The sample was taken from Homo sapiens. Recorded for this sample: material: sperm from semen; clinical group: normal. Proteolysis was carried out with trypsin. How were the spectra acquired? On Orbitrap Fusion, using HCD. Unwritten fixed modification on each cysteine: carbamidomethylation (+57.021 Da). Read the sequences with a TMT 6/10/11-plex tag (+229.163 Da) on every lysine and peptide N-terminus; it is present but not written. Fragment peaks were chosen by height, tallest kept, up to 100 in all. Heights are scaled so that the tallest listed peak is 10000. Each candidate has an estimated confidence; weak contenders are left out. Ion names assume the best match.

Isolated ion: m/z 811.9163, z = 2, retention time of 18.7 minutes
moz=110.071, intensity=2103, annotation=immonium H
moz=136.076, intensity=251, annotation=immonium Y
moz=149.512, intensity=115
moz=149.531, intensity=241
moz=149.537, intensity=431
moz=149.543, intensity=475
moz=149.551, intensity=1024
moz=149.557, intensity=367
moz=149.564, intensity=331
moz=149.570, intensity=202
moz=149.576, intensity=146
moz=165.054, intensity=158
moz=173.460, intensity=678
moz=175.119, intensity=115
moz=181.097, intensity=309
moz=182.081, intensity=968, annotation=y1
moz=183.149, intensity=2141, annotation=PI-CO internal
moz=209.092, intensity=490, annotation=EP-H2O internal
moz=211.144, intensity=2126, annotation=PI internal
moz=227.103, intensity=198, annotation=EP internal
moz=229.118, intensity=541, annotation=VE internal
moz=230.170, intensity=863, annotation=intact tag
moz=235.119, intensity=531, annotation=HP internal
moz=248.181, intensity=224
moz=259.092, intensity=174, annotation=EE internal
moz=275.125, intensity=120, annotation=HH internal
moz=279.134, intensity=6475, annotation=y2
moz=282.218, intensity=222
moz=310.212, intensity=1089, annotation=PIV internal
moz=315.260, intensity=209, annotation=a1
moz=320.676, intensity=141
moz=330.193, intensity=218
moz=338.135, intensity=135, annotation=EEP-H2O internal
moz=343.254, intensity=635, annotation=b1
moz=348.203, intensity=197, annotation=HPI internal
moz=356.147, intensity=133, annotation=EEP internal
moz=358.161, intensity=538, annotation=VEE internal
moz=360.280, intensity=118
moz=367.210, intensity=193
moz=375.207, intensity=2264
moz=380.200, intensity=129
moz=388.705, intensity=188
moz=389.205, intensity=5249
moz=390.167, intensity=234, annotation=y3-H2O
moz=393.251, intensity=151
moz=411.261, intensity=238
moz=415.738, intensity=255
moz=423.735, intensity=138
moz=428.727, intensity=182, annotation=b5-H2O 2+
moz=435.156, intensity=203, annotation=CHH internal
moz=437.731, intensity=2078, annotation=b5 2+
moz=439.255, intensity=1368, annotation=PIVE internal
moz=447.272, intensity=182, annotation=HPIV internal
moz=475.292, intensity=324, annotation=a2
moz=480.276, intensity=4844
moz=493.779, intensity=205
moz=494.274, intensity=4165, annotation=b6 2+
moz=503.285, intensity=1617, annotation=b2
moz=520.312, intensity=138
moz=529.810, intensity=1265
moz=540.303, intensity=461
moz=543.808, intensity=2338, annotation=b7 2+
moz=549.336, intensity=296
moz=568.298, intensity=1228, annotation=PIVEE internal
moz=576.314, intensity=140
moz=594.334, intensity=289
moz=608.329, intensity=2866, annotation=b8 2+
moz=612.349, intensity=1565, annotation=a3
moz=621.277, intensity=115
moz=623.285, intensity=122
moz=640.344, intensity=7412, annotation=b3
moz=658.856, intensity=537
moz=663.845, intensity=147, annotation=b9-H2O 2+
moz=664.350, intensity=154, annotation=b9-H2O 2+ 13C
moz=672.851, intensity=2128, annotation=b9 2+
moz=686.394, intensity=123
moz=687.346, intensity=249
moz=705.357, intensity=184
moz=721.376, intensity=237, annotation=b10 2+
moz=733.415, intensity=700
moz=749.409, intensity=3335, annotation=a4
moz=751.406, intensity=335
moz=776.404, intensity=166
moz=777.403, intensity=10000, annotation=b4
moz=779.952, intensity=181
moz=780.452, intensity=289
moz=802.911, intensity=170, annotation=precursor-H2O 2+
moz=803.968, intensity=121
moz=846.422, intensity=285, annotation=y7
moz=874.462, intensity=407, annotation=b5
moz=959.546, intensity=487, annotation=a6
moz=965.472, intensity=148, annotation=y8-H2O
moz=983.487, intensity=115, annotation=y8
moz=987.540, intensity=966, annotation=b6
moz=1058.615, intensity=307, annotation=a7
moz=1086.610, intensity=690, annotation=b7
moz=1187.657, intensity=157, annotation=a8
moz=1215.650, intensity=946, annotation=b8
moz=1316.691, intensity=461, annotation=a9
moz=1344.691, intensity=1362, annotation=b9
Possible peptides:
#1 LCHHPIVEEPY (99%)
Mods: only the fixed ones
Molecular formula: C71[13C]4H112N17[15N]O20S
Calculated mass: 1621.8126 Da
Precursor error: +3.4 ppm
Cleavages seen: 10 of 10
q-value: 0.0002
Taxon: Homo sapiens
Measured neutral mass: 1621.818 Da
Residues whose order the peaks leave open: none